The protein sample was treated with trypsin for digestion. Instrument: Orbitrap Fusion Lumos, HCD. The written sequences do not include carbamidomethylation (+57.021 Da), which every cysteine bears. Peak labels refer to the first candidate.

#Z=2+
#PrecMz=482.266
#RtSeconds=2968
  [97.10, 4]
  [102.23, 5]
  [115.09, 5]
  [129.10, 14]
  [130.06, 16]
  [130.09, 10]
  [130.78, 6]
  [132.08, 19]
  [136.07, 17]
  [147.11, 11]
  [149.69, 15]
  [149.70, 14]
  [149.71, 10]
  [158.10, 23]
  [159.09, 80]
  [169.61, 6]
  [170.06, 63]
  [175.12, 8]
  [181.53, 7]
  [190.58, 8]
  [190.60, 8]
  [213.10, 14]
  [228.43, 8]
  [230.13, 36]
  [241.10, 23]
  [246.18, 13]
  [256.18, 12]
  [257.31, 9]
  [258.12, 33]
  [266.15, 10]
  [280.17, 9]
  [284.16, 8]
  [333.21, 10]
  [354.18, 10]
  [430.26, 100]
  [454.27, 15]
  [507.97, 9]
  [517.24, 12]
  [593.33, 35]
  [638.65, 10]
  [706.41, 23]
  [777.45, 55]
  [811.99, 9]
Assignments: y4 (430.26), imm. W (159.09), y7 (777.45), a2 (230.13), y5 (593.33), b2 (258.12), y6 (706.41), imm. Y (136.07), y1-H2O (129.10), y2 (246.18), y1 (147.11), y3 (333.21), internal-PSV-H2O (266.15), y1-NH3 (130.09), internal-PSV (284.16)
Possible identities:
1. WAIYPSVK (confidence 0.99)
Modified residues: none; Elemental formula: C48H70N10O11; Share of listed intensity explained: 56%; Bond coverage: 7 of 7; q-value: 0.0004; Observed mass: 962.517 Da; Order taken from the database: none